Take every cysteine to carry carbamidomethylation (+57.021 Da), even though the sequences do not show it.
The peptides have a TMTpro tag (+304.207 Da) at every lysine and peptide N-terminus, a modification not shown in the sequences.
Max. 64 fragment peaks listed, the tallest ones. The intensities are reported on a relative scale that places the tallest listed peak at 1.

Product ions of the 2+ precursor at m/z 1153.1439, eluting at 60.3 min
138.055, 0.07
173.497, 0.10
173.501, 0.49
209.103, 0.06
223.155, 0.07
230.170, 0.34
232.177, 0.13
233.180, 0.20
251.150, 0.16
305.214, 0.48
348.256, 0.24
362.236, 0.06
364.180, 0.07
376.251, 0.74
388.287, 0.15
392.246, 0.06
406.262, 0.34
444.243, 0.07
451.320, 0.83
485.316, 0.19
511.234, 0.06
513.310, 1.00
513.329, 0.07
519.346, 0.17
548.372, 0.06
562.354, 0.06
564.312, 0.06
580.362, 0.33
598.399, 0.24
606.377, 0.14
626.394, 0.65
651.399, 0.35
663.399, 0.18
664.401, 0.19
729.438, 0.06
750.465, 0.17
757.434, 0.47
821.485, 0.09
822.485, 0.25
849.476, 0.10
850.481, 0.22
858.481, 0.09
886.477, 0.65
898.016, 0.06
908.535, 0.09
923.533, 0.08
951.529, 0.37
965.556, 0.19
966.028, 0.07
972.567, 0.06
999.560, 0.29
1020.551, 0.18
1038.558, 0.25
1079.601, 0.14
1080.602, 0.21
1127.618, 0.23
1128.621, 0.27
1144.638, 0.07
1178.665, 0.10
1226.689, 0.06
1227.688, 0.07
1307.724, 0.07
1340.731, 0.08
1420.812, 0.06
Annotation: 223.16 (internal HL-CO); 251.15 (internal HL); 305.21 (cleaved tag); 348.26 (a(1)); 376.25 (b(1)); 451.32 (y(1)); 485.32 (a(2)); 511.23 (internal HLME); 513.31 (b(2)); 562.35 (y(2)-H2O); 580.36 (y(2)); 598.40 (a(3)); 626.39 (b(3)); 651.40 (y(3)); 729.44 (a(4)); 750.47 (y(4)); 757.43 (b(4)); 858.48 (a(5)); 886.48 (b(5)); 908.54 (y(6)); 965.56 (y(7)); 999.56 (b(6)); 1079.60 (y(8)); 1127.62 (b(7)); 1128.62 (b(7) iso1); 1144.64 (prec-NH3++); 1178.67 (y(9)); 1226.69 (b(8)); 1227.69 (b(8) iso1); 1340.73 (b(9))
Peptide matches:
#1 AHLMEIQVNGGTVAEK, high
Chemical formula: C88[13C]14H171N23[15N]4O30S
Mass error: -1.1 ppm
Intensity explained: 62%
Backbone bonds with an ion: 14 of 15
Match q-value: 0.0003
Protein's organism: Rattus norvegicus
Order not fixed by the main ion series: G11-T12

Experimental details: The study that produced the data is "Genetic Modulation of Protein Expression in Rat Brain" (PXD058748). Sample source (organism): Rattus norvegicus. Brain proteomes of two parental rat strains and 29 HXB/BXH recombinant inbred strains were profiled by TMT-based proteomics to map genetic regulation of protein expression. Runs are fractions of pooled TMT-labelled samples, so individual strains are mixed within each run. Sample conditions: material: whole brain. Peptides were produced with trypsin as the protease. Fragmentation was carried out by HCD, with Orbitrap Fusion as the instrument.